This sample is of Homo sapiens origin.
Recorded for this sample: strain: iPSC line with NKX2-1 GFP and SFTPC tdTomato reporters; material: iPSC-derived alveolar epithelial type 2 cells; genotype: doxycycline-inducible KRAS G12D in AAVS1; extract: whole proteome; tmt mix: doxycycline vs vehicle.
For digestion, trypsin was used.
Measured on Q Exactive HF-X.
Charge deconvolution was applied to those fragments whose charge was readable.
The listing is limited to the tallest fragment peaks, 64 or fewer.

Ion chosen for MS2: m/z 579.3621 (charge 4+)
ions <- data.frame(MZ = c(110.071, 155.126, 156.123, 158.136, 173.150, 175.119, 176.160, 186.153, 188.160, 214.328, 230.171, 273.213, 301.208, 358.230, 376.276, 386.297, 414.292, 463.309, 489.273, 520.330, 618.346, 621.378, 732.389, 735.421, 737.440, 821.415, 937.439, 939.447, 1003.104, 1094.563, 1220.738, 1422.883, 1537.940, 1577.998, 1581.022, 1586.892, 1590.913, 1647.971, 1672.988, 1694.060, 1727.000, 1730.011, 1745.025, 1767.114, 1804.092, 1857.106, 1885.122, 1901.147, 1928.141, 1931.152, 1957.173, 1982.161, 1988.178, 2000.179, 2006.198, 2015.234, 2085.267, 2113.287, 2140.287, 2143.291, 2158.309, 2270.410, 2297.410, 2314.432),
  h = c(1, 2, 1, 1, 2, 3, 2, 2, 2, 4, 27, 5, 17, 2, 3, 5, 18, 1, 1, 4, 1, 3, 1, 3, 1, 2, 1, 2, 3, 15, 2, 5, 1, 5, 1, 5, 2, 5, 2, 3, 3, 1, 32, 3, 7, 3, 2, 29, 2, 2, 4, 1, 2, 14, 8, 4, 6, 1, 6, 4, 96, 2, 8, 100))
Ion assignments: 376.276 -> y1 +K[+229.1629], 463.309 -> y2 +S, 520.330 -> y3 +G, 621.378 -> y4 +T, 735.421 -> y5 +N, 1220.738 -> y7 +K[+229.1629]Q, 1577.998 -> y8 +K[+229.1629], 1804.092 -> y10 +PE, 1901.147 -> y11 +P, 301.208 -> b1 +[+229.1629]-A, 414.292 -> b2 +L, 737.440 -> b5 +PPE, 1694.060 -> b9, 273.213 -> a1, 386.297 -> a2, 2314.432 -> precursor, 230.171 -> whole tag
Candidates:
1. [+229.1629]-ALPPEK[+229.1629]K[+229.1629]QNTGSK[+229.1629] (confidence 0.99)
Modified residues: a TMT 6/10/11-plex tag on the N-terminus, a TMT 6/10/11-plex tag on K6, a TMT 6/10/11-plex tag on K7 and a TMT 6/10/11-plex tag on K13 | Chemical formula: C92[13C]16H184N22[15N]4O28 | Calculated mass: 2313.4192 Da | Precursor mass error: +0.1 ppm | Intensity explained: 47% | Bond coverage: 10 of 12 | Source protein: Heterogeneous nuclear ribonucleoprotein U (HNRNPU, Q00839) | Residues: 676-688 | Neutral mass: 2313.419 Da | Stretches of unproven order: P4-E5, K7-Q8